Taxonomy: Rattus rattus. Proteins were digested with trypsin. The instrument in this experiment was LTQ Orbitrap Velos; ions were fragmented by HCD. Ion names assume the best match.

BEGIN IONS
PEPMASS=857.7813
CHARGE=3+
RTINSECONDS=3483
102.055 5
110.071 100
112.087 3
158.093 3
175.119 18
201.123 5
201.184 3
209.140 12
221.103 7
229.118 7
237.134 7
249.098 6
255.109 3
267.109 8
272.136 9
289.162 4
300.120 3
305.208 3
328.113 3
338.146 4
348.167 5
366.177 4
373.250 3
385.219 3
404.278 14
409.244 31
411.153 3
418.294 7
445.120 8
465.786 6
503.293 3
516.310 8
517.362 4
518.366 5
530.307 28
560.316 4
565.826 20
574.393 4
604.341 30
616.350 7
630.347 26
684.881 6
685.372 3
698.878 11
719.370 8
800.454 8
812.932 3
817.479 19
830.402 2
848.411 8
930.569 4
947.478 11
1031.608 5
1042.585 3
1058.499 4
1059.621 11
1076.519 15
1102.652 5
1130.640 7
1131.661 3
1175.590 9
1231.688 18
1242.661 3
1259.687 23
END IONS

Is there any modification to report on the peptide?
Yes. Reportable: an iTRAQ 8-plex tag on the N-terminus.

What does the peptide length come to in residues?
Residues: 19.

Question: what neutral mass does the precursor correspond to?
The m/z less the proton mass (1.00728), all multiplied by 3, is 2570.322 Da.

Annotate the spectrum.
y1 175.12; y2 289.16; y4 503.29; y5 604.34; y6 719.37; y7 848.41; y8 947.48; y9 1076.52; y10 1175.59; b1 418.29; b2 574.39; b4 817.48; b4(2+) 409.24; b5 930.57; b5(2+) 465.79; b6(2+) 530.31; b7 1130.64; b7(2+) 565.83; b8 1259.69; b8(2+) 630.35; b9(2+) 698.88; b11(2+) 812.93; y1-NH3 158.09; y2-NH3 272.14; y3-NH3 385.22; y7-H2O 830.40; y9-H2O 1058.50; b4-NH3 800.45; b6-NH3 1042.59; b8-NH3 1242.66; a7 1102.65; a8 1231.69; int. DL-CO 201.12; int. HV-CO 209.14; int. DL 229.12; int. HV 237.13; int. EH-H2O 249.10; int. EH 267.11; int. AEH 338.15; int. EHV-H2O 348.17; int. EHV 366.18; immonium E 102.06; immonium H 110.07; immonium R-NH3 112.09; intact tag 305.21; b7 13C 1131.66

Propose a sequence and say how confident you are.
(itraq8)-LRQDLEAEHVEVEDTTLNR - 99%

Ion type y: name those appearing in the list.
y1, y2, y4, y5, y6, y7, y8, y9 and y10.